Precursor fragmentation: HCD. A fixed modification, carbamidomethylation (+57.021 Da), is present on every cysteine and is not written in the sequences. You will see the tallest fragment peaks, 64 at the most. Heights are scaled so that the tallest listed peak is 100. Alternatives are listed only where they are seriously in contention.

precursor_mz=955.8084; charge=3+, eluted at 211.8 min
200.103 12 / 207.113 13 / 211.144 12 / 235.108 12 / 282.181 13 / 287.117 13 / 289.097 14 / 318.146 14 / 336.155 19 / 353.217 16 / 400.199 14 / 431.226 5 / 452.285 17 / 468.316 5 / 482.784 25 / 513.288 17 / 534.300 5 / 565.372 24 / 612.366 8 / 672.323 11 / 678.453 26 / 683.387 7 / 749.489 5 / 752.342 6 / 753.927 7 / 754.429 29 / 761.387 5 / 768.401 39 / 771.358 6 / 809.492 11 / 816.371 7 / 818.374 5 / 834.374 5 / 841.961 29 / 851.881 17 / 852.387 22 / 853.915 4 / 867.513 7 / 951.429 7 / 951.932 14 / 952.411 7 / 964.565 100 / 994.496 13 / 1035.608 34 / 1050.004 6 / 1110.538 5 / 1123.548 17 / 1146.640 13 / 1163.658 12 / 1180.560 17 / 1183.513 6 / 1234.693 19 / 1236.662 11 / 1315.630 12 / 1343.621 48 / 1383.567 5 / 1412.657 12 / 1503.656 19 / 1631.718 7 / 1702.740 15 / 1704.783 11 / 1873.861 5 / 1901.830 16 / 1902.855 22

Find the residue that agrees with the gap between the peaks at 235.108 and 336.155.
The gap is 101.047, which matches threonine (T), residue mass 101.048.

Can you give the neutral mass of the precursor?
2864.403 Da [(m/z − 1.00728) × 3].

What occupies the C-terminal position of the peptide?
Histidine, H.

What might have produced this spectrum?
AYTLYRPEEGYCQAQAPIAAVLLMH
Estimated confidence: 99%

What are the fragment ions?
mz,ion
964.565,y9
1343.621,b11
768.401,b6
1035.608,y10
754.429,y7
482.784,y9(2+)
565.372,internal-PIAAVL
852.387,b14(2+)+i
1503.656,b12
1234.693,y12
336.155,b3
851.881,b14(2+)
1123.548,b9
513.288,y4
1180.560,b10
452.285,internal-PIAAV
353.217,internal-APIA
1901.830,b16
1702.740,b14
318.146,b3-H2O
951.932,b16(2+)+i
289.097,internal-CQ
400.199,y3
207.113,a2
994.496,b8
287.117,y2
282.181,internal-API
1146.640,y11-NH3
1163.658,y11
235.108,b2
200.103,internal-QA
211.144,internal-PI
1315.630,a11
672.323,b11(2+)
612.366,y5
683.387,y6
867.513,y8
816.371,b13(2+)
1631.718,b13
951.429,b16(2+)
752.342,b12(2+)
534.300,internal-TLYR
1873.861,a16
431.226,b4-H2O

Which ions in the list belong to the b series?
b2, b3, b6, b8, b9, b10, b11, b12, b13, b14 and b16.

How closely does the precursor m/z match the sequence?
A theoretical m/z of 955.8069 puts the error at +1.5 ppm.

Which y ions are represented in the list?
y2, y3, y4, y5, y6, y7, y8, y9, y10, y11 and y12.

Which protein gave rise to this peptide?
TBC1 domain family member 10A (TBC1D10A, Q9BXI6), residues 185 to 209.